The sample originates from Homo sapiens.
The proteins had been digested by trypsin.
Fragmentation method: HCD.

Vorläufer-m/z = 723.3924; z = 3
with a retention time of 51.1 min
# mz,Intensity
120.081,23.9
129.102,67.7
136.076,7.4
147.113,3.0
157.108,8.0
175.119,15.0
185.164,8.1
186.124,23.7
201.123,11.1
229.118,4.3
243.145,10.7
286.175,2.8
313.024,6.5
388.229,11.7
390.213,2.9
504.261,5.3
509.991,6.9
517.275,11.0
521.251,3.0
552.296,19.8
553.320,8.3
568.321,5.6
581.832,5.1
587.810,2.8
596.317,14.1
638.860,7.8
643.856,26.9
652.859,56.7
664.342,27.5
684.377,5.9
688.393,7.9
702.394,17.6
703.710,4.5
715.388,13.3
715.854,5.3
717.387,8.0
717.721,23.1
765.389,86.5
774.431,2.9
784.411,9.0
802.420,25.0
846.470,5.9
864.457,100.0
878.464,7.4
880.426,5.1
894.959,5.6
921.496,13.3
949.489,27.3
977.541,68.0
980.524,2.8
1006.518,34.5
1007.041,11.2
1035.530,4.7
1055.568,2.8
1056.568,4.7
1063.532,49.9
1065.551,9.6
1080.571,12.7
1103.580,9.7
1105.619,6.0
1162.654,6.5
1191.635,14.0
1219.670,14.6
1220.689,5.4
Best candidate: RPVGASFSFGGKLVTFENVR
Certainty: 99%
Modified residues: none
Elemental formula: C99H154N28O27
Calculated monoisotopic mass: 2167.1538 Da
Error: +0.7 ppm
Explained intensity: 75%
Bonds covered: 13 of 19
Protein match: Protein transport protein Sec31A (SEC31A, O94979)
Location: 392-411
Species: Homo sapiens
Matched peaks:
120.081  imm F
157.108  y1-H2O
175.119  y1
186.124  int GK
201.123  int VT
243.145  int GGK
388.229  y3
390.213  int FGGK
517.275  y4
553.320  y9^2+
568.321  b6
581.832  y10^2+
587.810  b12-NH3^2+
596.317  b12^2+
643.856  b13-H2O^2+
652.859  b13^2+
664.342  y5
702.394  b14^2+
715.388  b7
717.387  prec-H2O^3+
717.721  prec-NH3^3+
765.389  y6
784.411  b8-H2O
802.420  b8
864.457  y7
921.496  a9
949.489  b9
977.541  y8
1006.518  b10
1035.530  a11
1063.532  b11
1162.654  y10
1191.635  b12
1219.670  y11